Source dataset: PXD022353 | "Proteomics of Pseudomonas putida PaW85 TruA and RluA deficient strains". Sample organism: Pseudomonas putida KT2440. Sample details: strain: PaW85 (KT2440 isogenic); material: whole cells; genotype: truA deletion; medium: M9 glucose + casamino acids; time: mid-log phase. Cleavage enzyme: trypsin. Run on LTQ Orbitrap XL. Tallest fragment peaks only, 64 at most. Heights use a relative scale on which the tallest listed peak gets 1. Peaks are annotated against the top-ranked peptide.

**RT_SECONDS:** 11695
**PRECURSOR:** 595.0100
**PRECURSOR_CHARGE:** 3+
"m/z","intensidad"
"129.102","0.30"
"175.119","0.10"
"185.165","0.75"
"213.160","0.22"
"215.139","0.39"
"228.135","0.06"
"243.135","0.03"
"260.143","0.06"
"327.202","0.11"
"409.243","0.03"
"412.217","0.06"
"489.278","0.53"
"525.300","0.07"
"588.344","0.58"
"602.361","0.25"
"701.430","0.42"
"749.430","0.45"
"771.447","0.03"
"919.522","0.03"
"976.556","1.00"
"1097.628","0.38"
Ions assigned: 175.119 = y1 +R, 489.278 = y4 +NIS, 588.344 = y5 +V, 701.430 = y6 +L, 1097.628 = y10, 243.135 = b2 +EL, 409.243 = b4-H2O, 215.139 = a2, 185.165 = int(LV-CO), 213.160 = int(LV), 228.135 = int(NI), 260.143 = int(MK), 327.202 = int(LVN), 412.217 = int(KPDA)
Ranking:
1) ELALMKPDAILVNISR | very likely
Error: +0.5 ppm | Matched intensity: 64% | Cleavages seen: 6 of 15 | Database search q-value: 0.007 | Protein: Phosphonate dehydrogenase (ptxD, Q88HI1) | Protein positions: 222-237 | Organism: Pseudomonas putida